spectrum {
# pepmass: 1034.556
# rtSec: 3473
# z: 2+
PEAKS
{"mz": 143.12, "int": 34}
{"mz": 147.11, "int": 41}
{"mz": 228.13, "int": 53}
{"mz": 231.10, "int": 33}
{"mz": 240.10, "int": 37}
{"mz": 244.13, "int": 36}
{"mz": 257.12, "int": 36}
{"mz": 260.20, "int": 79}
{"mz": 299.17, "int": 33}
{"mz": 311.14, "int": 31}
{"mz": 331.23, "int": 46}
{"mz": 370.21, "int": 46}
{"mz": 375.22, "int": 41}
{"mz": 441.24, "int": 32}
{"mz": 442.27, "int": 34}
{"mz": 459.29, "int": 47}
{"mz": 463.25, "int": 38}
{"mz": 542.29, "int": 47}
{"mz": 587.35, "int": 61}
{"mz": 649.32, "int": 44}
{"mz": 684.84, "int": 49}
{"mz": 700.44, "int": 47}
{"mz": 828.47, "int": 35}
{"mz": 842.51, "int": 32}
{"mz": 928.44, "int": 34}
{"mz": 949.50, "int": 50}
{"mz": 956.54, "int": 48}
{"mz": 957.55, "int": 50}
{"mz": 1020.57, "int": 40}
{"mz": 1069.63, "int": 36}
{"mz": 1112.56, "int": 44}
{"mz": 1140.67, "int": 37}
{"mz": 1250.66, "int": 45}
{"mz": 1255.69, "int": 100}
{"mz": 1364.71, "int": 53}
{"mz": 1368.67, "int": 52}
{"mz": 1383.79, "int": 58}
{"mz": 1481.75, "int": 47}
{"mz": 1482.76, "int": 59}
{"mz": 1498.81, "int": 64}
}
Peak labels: [(143.12, "a2+"), (147.11, "y1+"), (228.13, "b3+"), (244.13, "internal DK"), (257.12, "internal QQ"), (260.20, "y2+"), (299.17, "b4+"), (331.23, "y3+"), (370.21, "internal IQQ"), (441.24, "internal AIQQ"), (442.27, "y4-NH3+"), (459.29, "y4+"), (587.35, "y5+"), (649.32, "b14++"), (684.84, "b15++"), (700.44, "y6+"), (842.51, "y8+"), (928.44, "b10+"), (949.50, "y19++"), (956.54, "y9+"), (957.55, "y9+ isotope"), (1069.63, "y10+"), (1112.56, "b12+"), (1140.67, "y11+"), (1255.69, "y12+"), (1368.67, "b15+"), (1383.79, "y13+"), (1481.75, "b16+"), (1482.76, "b16+ isotope"), (1498.81, "y14+")]
Peptide call: GLGADGVDKDALNAAIQQAIK
Confidence: near certain, 99%
Other candidates: none close
Formula: C88H150N26O31 | Calculated mass: 2067.0960 Da | Intensity explained: 78% | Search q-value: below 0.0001 | Source protein: Cytoplasmic 60S subunit biogenesis factor ZNF622 (ZNF622, A0A8P0THT0) | Location: 117-137 | Protein's organism: Canis lupus | Residues whose order the peaks leave open: G1-L2, D5-V7

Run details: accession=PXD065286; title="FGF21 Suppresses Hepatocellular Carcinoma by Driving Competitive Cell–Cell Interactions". Species sampled: Canis lupus familiaris. Sample conditions: strain: MDCK; material: cells; genotype: FLAG-tagged ASK1 stable expression with tetracycline-inducible Scrib shRNA; extract: biotin switch, anti-FLAG immunoprecipitation of ASK1, trypsin digest. The sample was digested using trypsin. The experiment used Q Exactive as its mass spectrometer.